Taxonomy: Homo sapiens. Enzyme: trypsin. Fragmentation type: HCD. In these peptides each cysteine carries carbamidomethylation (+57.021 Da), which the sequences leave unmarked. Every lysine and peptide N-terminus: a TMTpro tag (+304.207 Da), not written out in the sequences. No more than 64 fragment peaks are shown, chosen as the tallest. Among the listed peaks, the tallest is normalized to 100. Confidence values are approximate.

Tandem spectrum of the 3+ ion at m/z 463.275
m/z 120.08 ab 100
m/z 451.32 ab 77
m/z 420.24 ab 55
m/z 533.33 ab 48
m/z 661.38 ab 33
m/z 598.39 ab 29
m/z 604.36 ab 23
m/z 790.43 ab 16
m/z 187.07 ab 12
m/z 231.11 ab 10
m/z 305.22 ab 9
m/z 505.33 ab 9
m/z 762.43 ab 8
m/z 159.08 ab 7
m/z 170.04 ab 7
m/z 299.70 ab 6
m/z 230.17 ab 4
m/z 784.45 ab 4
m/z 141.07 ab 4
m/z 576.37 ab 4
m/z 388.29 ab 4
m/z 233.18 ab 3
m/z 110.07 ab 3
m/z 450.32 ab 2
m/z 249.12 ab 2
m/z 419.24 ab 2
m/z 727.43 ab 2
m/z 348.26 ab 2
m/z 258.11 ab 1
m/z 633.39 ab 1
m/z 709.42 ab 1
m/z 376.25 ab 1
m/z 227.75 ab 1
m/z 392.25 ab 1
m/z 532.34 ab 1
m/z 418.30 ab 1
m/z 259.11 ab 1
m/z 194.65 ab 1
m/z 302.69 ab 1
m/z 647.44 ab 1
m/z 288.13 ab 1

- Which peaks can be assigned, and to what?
  120.08,imm F
159.08,internal-GE-CO
187.07,internal-GE
258.11,internal-AGE
299.70,y2++
305.22,intact tag
392.25,a1+
420.24,b1+
451.32,y1+
505.33,a2+
533.33,b2+
576.37,a3+
598.39,y2+
604.36,b3+
633.39,a4+
661.38,b4+
709.42,y3-H2O+
727.43,y3+
762.43,a5+
784.45,y4+
790.43,b5+

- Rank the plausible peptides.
  DIAGEFK
Estimated confidence: firm